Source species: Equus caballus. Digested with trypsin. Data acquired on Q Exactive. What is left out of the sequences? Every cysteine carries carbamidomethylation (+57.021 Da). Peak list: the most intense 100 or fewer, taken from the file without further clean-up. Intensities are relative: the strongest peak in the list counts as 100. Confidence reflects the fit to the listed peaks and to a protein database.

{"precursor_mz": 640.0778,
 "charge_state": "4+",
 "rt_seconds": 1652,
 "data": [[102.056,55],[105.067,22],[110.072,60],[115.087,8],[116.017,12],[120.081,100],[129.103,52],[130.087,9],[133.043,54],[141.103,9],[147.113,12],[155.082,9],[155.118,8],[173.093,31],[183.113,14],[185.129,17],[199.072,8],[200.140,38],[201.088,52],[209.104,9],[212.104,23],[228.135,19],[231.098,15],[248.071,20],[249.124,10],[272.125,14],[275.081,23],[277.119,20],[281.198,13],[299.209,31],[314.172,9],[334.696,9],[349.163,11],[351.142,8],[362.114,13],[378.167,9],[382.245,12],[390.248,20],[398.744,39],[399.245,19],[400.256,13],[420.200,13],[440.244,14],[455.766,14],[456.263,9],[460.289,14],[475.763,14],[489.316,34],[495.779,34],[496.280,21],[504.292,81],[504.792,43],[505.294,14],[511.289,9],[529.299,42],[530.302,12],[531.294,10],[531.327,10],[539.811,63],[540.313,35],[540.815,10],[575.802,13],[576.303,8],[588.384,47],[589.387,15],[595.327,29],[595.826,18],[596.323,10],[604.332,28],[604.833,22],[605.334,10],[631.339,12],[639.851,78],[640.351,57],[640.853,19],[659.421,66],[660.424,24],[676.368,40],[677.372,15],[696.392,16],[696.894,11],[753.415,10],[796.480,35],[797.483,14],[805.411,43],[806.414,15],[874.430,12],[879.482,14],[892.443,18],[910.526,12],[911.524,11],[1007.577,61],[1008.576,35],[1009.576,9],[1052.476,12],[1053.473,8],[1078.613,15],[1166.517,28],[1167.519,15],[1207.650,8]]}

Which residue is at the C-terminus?
It is lysine (K).

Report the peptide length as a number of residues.
23 residues in total.

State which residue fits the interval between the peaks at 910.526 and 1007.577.
Spacing 97.051 -> proline (P), residue mass 97.053.

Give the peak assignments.
147.113 is y1 +K; 390.248 is y3 +SR; 489.316 is y4 +V; 588.384 is y5 +V; 659.421 is y6 +A; 796.480 is y7 +H; 398.744 is y7++; 910.526 is y8 +N; 455.766 is y8++; 1007.577 is y9 +P; 504.292 is y9++; 1078.613 is y10 +A; 539.811 is y10++; 1207.650 is y11 +E; 604.332 is y11++; 696.392 is y13++ +LA; 753.415 is y14++ +N; 200.140 is b2 +KA; 299.209 is b3 +V; 400.256 is b4 +T; 529.299 is b5 +E; 676.368 is b6 +F; 805.411 is b7 +E; 892.443 is b8 +S; 1052.476 is b9 +C; 1166.517 is b10 +N; 129.103 is y1-H2O; 130.087 is y1-NH3; 495.779 is y9-NH3++; 531.294 is y10-NH3++; 595.327 is y11-H2O++; 631.339 is y12-NH3++; 183.113 is b2-NH3; 281.198 is b3-H2O; 141.103 is b3-H2O++; 382.245 is b4-H2O; 511.289 is b5-H2O; 874.430 is b8-H2O; 173.093 is int(AE-CO); 185.129 is int(LA); 201.088 is int(AE); 209.104 is int(HA); 212.104 is int(PN); 228.135 is int(NL); 231.098 is int(TE); 248.071 is int(SC); 249.124 is int(EF-CO); 272.125 is int(AEA); 275.081 is int(CN); 277.119 is int(EF); 314.172 is int(LAE); 349.163 is int(PNH); 362.114 is int(SCN); 378.167 is int(TEF); 420.200 is int(APNH); 102.056 is E immonium; 110.072 is H immonium; 120.081 is F immonium; 133.043 is C(cam) immonium; 399.245 is y7++ M+1; 456.263 is y8++ M+1; 496.280 is y9-NH3++ M+1; 504.792 is y9++ M+1; 505.294 is y9++ M+2; 530.302 is b5 M+1; 540.313 is y10++ M+1; 540.815 is y10++ M+2; 589.387 is y5 M+1; 595.826 is y11-H2O++ M+1; 596.323 is y11-H2O++ M+2; 604.833 is y11++ M+1; 605.334 is y11++ M+2; 660.424 is y6 M+1; 677.372 is b6 M+1; 696.894 is y13++ M+1; 797.483 is y7 M+1; 806.414 is b7 M+1; 911.524 is y8 M+1; 1008.576 is y9 M+1; 1009.576 is y9 M+2; 1053.473 is b9 M+1; 1167.519 is b10 M+1

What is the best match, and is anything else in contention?
KAVTEFESCNLAEAPNHAVVSRK
ID confidence: confident

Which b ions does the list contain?
b2, b3, b4, b5, b6, b7, b8, b9 and b10.

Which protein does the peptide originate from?
Transferrin (O97973), residues 25 to 47 (other genes whose proteins hold it: 1).

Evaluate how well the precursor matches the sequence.
Theoretical m/z 640.0761; mass error +2.6 ppm.